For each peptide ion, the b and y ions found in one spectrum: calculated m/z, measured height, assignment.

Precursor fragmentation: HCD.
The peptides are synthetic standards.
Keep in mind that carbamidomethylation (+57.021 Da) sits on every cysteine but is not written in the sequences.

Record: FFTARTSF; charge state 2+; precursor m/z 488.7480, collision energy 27
(166.086, 80) (y(1))|(253.118, 10) (y(2))
(295.144, 130) (b(2))|(396.192, 20) (b(3))
(406.208, 80) (b(7)(2+))|(415.214, 20) (y(7)(2+))
(510.267, 30) (y(4))|(581.304, 140) (y(5))
(682.352, 1000) (y(6))|(811.410, 90) (b(7))
(829.420, 180) (y(7))

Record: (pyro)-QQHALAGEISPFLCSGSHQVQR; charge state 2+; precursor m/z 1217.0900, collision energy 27
(175.119, 250) (y(1))|(303.178, 180) (y(2))
(377.157, 270) (b(3))|(402.246, 90) (y(3))
(448.194, 950) (b(4))|(530.305, 160) (y(4))
(561.278, 1000) (b(5))|(632.315, 900) (b(6))
(667.363, 130) (y(5))|(689.337, 270) (b(7))
(811.417, 100) (y(7))|(818.379, 770) (b(8))
(898.449, 220) (y(8))|(901.436, 80) (y(16)(2+))
(931.463, 730) (b(9))|(993.497, 170) (y(18)(2+))
(1018.495, 470) (b(10))|(1029.015, 230) (y(19)(2+))
(1058.480, 290) (y(9))|(1097.545, 290) (y(20)(2+))
(1171.564, 330) (y(10))|(1262.616, 130) (b(12))
(1375.700, 100) (b(13))|(1415.685, 920) (y(12))
(1502.717, 850) (y(13))|(1615.801, 260) (y(14))
(1744.844, 110) (y(15))|(1801.865, 360) (y(16))
(1872.902, 270) (y(17))

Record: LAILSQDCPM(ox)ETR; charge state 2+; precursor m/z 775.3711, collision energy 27
(175.119, 60) (y(1))|(185.128, 410) (b(2))
(276.167, 120) (y(2))|(298.213, 1000) (b(3))
(405.209, 60) (y(3))|(411.297, 170) (b(4))
(498.329, 70) (b(5))|(526.710, 70) (y(8)(2+))
(552.245, 20) (y(4))|(570.226, 160) (y(9)(2+))
(626.387, 40) (b(6))|(626.768, 230) (y(10)(2+))
(649.297, 400) (y(5))|(683.310, 180) (y(11)(2+))
(718.829, 20) (y(12)(2+))|(741.414, 50) (b(7))
(809.328, 300) (y(6))|(901.445, 30) (b(8))
(924.355, 360) (y(7))|(1052.414, 280) (y(8))
(1139.446, 860) (y(9))|(1252.530, 300) (y(10))
(1365.614, 40) (y(11))

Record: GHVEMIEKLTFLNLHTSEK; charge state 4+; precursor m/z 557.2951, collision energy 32
(147.113, 703) (y(1))|(195.088, 1000) (b(2))
(294.156, 243) (b(3))|(301.151, 189) (y(5)(2+))
(363.187, 162) (y(3))|(423.199, 270) (b(4))
(464.235, 514) (y(4))|(471.256, 324) (y(8)(2+))
(519.276, 216) (b(9)(2+))|(544.790, 270) (y(9)(2+))
(554.239, 595) (b(5))|(595.314, 459) (y(10)(2+))
(601.294, 459) (y(5))|(601.994, 162) (y(15)(3+))
(643.334, 243) (b(11)(2+))|(651.856, 351) (y(11)(2+))
(667.323, 595) (b(6))|(678.031, 162) (y(17)(3+))
(699.876, 162) (b(12)(2+))|(714.378, 432) (y(6))
(715.904, 378) (y(12)(2+))|(756.898, 135) (b(13)(2+))
(780.425, 135) (y(13)(2+))|(796.366, 351) (b(7))
(828.421, 514) (y(7))|(902.487, 162) (y(15)(2+))
(924.461, 189) (b(8))|(941.505, 378) (y(8))
(1189.621, 162) (y(10))

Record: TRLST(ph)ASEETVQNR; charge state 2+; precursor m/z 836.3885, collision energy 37
(175.119, 790) (y(1))|(258.156, 340) (b(2))
(289.162, 730) (y(2))|(371.240, 110) (b(3))
(417.220, 120) (y(3))|(458.272, 170) (b(4))
(516.289, 170) (y(4))|(617.337, 550) (y(5))
(746.379, 380) (y(6))|(875.422, 180) (y(7))
(962.454, 640) (y(8))|(1033.491, 1000) (y(9))